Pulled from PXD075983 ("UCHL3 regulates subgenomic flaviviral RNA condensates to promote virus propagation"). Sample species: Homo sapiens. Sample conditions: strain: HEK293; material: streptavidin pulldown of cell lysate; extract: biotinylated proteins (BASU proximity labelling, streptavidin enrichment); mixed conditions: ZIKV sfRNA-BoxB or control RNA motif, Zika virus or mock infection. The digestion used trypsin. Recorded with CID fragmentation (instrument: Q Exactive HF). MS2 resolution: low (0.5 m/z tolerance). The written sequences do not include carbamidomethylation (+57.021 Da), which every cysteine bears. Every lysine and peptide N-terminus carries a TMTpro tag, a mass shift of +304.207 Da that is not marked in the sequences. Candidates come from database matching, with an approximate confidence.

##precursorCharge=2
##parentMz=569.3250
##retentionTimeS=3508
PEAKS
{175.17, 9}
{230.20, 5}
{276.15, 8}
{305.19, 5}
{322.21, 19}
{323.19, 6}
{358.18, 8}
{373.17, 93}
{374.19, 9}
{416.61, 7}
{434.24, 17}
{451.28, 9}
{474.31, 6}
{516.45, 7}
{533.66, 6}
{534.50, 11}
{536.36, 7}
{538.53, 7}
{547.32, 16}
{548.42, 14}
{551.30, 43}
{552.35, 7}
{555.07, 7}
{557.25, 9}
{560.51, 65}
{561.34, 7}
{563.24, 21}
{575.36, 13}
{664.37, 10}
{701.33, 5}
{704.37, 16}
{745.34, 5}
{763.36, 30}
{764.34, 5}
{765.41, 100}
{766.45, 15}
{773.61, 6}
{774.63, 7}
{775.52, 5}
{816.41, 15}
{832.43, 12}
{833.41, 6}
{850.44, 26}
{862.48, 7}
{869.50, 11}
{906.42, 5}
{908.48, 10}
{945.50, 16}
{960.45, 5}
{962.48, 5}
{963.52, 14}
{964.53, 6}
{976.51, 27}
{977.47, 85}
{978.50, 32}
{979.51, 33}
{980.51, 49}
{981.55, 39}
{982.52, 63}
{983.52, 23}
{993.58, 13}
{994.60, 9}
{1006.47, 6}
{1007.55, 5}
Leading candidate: EETVSLR
ID confidence: almost certain
Molecular formula: C42[13C]7H85N11[15N]2O17; Precursor error: -0.7 ppm; Intensity explained: 25%; Bond coverage: 6 of 6; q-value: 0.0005; Source protein: Proteasome subunit beta type-1 (PSMB1, P20618); Location: 233-239; Species: Homo sapiens; Precursor neutral mass: 1136.635 Da
Peak identities: y1 at 175.17; y4 at 474.31; y5 at 575.36; y6 at 704.37; b1 at 434.24; b2 at 563.24; b3 at 664.37; b4 at 763.36; b5 at 850.44; b6 at 963.52; y3-NH3 at 358.18; y5-H2O at 557.25; b4-H2O at 745.34; b5-H2O at 832.43; b6-H2O at 945.50; precursor-H2O 2+ at 560.51; b4 iso1 at 764.34; b5-H2O iso1 at 833.41; b6 iso1 at 964.53